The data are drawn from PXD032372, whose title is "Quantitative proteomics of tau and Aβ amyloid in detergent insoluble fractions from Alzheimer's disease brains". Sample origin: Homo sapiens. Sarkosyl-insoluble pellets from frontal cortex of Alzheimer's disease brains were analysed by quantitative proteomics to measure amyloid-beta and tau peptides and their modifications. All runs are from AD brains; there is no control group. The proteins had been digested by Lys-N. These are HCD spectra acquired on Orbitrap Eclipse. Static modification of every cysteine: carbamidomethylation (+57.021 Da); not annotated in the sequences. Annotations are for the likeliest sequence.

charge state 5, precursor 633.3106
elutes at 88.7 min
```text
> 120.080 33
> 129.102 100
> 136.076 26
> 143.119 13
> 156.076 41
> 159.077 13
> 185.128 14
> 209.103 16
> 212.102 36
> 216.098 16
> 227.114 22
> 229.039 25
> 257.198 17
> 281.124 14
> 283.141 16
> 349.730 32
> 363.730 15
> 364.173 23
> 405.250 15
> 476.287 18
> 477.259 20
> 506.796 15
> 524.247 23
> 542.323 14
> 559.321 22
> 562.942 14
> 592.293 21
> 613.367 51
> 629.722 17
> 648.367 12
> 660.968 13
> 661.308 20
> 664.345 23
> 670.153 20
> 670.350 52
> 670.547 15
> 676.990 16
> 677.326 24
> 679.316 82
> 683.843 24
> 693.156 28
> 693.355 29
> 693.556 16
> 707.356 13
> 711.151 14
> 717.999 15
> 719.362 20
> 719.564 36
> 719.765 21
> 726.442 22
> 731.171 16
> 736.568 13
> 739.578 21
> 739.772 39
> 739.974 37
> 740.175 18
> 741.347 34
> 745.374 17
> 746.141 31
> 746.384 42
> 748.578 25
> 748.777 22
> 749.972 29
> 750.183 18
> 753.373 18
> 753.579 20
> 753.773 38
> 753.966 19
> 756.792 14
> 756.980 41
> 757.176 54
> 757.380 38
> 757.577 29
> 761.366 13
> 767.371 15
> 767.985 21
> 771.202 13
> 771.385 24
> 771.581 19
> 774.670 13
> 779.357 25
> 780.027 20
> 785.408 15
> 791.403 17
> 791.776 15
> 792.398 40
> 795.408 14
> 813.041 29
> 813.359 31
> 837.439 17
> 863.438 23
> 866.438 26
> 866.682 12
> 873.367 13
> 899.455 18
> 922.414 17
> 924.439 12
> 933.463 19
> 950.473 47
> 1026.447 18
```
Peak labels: [(156.08, "y1 +H"), (227.11, "y2 +A"), (364.17, "y3 +H"), (477.26, "y4 +L"), (592.29, "y5 +D"), (679.32, "y6 +S"), (792.40, "y7 +L"), (863.44, "y8 +A"), (950.47, "y9 +S"), (922.41, "y17^2"), (660.97, "y18^3 +H"), (1026.45, "y19^2 +A"), (741.35, "y21^3 +AV"), (779.36, "y22^3 +N"), (813.04, "y23^3 +T"), (257.20, "b2 +KK"), (129.10, "b2^2"), (542.32, "b5 +VAD"), (613.37, "b6 +A"), (726.44, "b7 +L"), (363.73, "b7^2"), (506.80, "b10^2 +TNA"), (562.94, "b16^3"), (676.99, "b19^3 +MPN"), (767.37, "b22^3 +ALS"), (209.10, "y2-18"), (661.31, "y6-18"), (664.35, "y13-18^2"), (405.25, "b8-18^2"), (629.72, "parent-18^5"), (283.14, "internal PNA"), (677.33, "b19^3 M+1")]
Proposed sequence: KKVADALTNAVAHVDDMPNALSALSDLHAH + a calcium ion in place of two protons (+37.947 Da) (site open)
Posterior probability: 90%
Protein: Hemoglobin subunit alpha (HBA1, P69905) | Position in protein: 61-90 | Observed mass: 3161.517 Da